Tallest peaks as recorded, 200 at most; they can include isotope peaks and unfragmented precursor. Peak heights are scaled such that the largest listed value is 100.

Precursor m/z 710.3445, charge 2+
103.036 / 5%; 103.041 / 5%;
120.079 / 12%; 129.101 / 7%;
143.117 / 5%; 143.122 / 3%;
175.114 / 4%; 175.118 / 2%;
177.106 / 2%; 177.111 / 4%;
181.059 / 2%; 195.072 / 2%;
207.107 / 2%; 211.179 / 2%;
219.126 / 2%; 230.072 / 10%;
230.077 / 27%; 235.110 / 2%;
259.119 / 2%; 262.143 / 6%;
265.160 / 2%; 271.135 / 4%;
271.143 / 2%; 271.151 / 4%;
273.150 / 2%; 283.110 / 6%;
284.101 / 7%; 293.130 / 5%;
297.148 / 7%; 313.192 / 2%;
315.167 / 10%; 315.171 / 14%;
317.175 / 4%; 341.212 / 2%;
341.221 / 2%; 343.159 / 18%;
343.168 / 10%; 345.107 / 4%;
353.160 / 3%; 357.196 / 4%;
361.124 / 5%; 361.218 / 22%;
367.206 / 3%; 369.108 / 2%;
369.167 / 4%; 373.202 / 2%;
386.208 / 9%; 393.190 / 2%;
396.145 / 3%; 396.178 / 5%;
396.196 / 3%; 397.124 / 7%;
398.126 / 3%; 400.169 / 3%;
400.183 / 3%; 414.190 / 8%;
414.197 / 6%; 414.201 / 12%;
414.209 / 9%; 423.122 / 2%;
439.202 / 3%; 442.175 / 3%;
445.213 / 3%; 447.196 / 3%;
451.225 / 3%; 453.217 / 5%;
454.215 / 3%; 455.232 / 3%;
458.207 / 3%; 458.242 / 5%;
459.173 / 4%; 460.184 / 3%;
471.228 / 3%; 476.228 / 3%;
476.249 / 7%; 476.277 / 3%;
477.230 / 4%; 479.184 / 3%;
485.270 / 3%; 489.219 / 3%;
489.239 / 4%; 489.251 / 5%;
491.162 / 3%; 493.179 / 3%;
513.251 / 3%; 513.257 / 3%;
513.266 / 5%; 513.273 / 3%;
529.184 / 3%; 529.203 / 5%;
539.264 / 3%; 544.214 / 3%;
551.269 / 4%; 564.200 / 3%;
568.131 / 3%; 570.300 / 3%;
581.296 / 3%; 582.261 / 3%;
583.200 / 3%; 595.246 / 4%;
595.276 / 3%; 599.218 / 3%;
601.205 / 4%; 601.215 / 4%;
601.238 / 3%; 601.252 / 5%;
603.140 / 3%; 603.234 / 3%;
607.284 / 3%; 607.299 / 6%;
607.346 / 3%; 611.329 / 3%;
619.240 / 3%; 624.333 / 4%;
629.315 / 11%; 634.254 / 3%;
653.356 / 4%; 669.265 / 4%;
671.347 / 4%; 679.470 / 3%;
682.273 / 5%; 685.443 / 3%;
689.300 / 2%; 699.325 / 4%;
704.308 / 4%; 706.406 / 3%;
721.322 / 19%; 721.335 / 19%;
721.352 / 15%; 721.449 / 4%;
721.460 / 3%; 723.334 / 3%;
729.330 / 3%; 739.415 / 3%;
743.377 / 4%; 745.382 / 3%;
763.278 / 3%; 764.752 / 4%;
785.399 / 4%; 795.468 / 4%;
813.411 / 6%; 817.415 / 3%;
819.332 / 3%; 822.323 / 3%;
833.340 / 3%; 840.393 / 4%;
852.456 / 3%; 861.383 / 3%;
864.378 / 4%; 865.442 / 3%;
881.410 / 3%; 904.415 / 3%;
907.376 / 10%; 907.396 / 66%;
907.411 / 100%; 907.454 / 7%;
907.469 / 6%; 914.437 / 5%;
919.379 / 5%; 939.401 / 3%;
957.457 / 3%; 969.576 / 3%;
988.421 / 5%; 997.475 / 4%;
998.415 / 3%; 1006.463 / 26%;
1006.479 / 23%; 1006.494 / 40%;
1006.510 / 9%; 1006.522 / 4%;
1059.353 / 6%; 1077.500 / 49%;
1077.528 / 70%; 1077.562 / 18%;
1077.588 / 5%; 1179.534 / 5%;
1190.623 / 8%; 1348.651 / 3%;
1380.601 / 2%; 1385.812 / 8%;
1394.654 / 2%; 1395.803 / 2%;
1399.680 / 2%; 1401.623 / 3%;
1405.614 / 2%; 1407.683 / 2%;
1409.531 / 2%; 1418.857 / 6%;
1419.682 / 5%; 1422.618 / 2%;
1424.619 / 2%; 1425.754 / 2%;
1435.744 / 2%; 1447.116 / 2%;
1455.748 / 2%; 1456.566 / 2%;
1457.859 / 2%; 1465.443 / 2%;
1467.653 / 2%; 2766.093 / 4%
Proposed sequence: DGGIAVWNMDVSR - 0.99
Modifications: none | Chemical formula: C60H94N18O20S | Theoretical neutral mass: 1418.6612 Da | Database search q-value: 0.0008 | Protein's organism: Homo sapiens | Observed mass: 1418.674 Da
Annotation: 175.114 [y1], 230.077 [b3], 262.143 [y2], 315.167 [a4], 341.221 [internal GIAV], 343.159 [b4], 357.196 [internal AVW], 361.124 [internal NMD], 361.218 [y3], 386.208 [a5], 396.178 [b5-H2O], 414.197 [b5], 445.213 [y7-H2O^2+], 458.242 [y4-H2O], 460.184 [internal NMDV], 476.249 [y4], 485.270 [a6], 513.266 [b6], 539.264 [y9^2+], 607.299 [y5], 624.333 [y11^2+], 671.347 [a7], 699.325 [b7], 704.308 [y6-NH3], 721.335 [y6], 785.399 [a8], 813.411 [b8], 907.411 [y7], 1006.479 [y8], 1077.528 [y9], 1190.623 [y10], 1419.682 [p]

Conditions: Derived from Homo sapiens. Experimental condition: run type: fraction series; strain: IHW09061; material: HLA-homozygous B lymphoblastoid cells; medium: RPMI with 15% fetal bovine serum and sodium pyruvate; extract: HLA-DQ-bound peptides (SPVL3 antibody affinity eluate); fraction: RP-HPLC fraction 22. There was no protease digestion in this experiment. Spectrometer: TripleTOF 5600.